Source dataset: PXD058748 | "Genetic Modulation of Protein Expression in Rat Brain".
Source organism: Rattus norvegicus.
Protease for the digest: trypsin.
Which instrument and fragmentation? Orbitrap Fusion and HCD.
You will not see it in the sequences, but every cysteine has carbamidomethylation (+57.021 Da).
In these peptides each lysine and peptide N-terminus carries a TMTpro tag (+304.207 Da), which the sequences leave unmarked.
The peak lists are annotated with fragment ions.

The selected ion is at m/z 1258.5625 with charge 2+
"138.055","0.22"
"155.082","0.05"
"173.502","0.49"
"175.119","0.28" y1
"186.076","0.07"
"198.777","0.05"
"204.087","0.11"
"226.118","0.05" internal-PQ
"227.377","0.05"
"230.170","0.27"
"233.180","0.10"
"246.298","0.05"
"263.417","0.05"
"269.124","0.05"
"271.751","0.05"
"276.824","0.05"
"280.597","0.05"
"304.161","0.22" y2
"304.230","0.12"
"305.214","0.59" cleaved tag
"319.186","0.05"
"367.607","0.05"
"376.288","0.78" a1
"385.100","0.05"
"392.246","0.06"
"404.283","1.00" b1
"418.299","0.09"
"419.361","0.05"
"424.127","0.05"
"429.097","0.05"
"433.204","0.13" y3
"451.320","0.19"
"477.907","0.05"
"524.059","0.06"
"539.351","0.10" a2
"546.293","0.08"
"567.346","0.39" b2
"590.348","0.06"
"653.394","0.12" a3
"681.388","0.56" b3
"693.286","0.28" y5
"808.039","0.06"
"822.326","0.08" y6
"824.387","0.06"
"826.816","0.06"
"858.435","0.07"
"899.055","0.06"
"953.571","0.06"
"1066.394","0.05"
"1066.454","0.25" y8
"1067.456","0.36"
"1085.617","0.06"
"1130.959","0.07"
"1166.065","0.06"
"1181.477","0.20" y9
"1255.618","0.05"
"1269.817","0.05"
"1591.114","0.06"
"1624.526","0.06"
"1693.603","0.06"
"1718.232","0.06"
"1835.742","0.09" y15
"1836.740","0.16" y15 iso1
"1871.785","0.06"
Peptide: VYNPQNAEDDMIEMEEER 99%
Calculated monoisotopic mass: 2515.1168 Da; Bonds covered: 10 of 17; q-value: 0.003; Source protein: Nucleobindin-2 (Nucb2, Q9JI85); Residues: 277-294; Organism: Rattus norvegicus; Neutral mass: 2515.110 Da; Residues the ladder does not order: P4-D9, M11-I12, M14-E15